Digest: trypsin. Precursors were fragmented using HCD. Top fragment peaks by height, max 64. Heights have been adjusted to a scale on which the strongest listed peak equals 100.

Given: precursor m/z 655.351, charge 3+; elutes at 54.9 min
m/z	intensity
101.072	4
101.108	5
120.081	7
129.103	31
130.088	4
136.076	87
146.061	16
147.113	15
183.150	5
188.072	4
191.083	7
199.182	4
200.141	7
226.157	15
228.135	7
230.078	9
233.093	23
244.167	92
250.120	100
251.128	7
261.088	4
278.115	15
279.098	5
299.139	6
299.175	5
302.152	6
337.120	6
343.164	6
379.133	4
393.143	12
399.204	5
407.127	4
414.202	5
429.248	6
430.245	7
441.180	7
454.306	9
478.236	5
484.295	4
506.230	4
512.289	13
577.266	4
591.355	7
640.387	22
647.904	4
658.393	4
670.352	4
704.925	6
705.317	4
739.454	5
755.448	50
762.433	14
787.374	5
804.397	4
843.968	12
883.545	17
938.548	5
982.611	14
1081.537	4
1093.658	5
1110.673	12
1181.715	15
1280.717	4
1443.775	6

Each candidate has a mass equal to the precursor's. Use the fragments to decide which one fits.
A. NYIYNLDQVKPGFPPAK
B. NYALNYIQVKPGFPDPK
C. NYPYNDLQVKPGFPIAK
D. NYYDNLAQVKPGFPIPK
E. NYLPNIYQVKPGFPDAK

Pick D, NYYDNLAQVKPGFPIPK.

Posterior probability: 99%
Matched peaks: 147.11 y1, 244.17 y2, 454.31 y4, 658.39 y6, 755.45 y7, 883.55 y8, 982.61 y9, 1110.67 y10, 1181.72 y11, 591.36 y11^2+, 647.90 y12^2+, 704.93 y13^2+, 762.43 y14^2+, 843.97 y15^2+, 278.12 b2, 441.18 b3, 804.40 b14^2+, 129.10 y1-18, 130.09 y1-17, 226.16 y2-18, 1093.66 y10-17, 261.09 b2-17, 250.12 a2, 200.14 int NL-28, 228.14 int NL, 230.08 int DN, 279.10 int YD, 299.18 int NLA, 302.15 int PGF, 343.16 int DNL, 393.14 int YDN, 399.20 int PGFP, 414.20 int DNLA, 430.25 int KPGF, 506.23 int YDNL, 512.29 int PGFPI, 101.07 imm Q, 101.11 imm K, 120.08 imm F, 136.08 imm Y